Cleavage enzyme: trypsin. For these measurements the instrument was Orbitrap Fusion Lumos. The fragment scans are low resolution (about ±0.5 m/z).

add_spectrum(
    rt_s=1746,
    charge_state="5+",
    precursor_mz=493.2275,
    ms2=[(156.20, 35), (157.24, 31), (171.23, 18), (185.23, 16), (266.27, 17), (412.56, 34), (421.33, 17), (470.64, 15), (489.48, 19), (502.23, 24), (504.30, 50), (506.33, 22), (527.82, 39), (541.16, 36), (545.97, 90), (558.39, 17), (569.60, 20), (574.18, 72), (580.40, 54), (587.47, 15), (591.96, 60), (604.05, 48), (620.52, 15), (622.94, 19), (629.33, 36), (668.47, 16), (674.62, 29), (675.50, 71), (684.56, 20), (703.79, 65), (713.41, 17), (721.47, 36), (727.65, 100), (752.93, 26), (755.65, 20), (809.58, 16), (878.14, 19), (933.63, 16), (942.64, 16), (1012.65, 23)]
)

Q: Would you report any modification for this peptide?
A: No, nothing to report.

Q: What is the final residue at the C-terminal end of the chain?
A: That is histidine (H).

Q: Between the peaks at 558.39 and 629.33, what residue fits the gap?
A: The spacing comes out at 70.94. That corresponds to alanine (A), residue mass 71.04.

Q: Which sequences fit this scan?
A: VAIASHEHIHQEGDDGHAHHQH [firm, 99%]

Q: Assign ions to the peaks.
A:
156.20 → y1
171.23 → b2
266.27 → b3-H2O or y2-H2O
421.33 → y3
502.23 → y13+++
558.39 → y4
620.52 → y11++
629.33 → y5
674.62 → y17+++
684.56 → y12++
752.93 → y13++
809.58 → y14++
878.14 → y15++
933.63 → y16-H2O++
942.64 → y16++
1012.65 → b19-H2O++